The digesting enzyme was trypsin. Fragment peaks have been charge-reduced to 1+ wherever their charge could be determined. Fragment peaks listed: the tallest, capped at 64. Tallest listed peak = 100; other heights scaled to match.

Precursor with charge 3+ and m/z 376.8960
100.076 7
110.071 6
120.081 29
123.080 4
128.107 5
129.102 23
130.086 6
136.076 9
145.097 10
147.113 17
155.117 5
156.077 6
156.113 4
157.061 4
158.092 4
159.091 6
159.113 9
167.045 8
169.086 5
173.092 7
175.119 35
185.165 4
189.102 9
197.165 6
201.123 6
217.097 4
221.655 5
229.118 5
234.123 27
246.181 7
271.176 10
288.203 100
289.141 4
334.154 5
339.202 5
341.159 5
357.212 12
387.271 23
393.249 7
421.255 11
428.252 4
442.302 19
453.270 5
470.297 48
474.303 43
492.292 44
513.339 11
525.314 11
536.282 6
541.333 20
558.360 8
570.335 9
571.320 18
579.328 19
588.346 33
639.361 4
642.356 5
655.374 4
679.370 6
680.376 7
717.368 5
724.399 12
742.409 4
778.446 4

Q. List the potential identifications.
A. KIDIANSVLR [almost certain, 99%]

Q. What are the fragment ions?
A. 175.119: y1, 288.203: y2, 387.271: y3, 474.303: y4, 588.346: y5, 357.212: b3, 470.297: b4, 541.333: b5, 655.374: b6, 742.409: b7, 158.092: y1-NH3, 570.335: y5-H2O, 571.320: y5-NH3, 642.356: y6-NH3, 339.202: b3-H2O, 453.270: b4-NH3, 724.399: b7-H2O, 442.302: a4, 513.339: a5, 201.123: ID-CO internal, 229.118: ID internal

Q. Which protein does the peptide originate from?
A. Nuclear matrix constituent protein 1-like protein isoform X1 (LOC104233303, A0A1U7X2D8, Nicotiana sylvestris), residues 284 to 293; number of other genes with the same peptide: 2.

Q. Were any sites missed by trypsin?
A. Missed sites: 1, after K1.

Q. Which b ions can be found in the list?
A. b3, b4, b5, b6 and b7.